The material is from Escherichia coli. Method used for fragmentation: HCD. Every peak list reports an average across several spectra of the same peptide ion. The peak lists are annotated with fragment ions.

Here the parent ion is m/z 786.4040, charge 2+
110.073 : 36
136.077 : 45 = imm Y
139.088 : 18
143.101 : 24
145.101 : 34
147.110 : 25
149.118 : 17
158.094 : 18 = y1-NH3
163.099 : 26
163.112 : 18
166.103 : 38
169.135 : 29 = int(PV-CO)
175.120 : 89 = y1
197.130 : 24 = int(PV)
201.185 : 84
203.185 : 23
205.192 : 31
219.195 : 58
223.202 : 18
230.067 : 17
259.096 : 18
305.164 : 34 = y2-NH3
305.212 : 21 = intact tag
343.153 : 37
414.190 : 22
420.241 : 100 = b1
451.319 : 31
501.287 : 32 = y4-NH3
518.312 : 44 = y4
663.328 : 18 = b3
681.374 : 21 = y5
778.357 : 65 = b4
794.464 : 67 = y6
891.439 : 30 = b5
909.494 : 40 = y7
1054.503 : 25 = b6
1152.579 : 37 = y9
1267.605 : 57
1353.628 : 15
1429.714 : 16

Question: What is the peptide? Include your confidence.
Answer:
1) [iTRAQ8plex]-DQDDIYPVFR, probability 0.99

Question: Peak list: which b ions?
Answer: b1, b3, b4, b5 and b6.

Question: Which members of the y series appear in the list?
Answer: y1, y4, y5, y6, y7 and y9.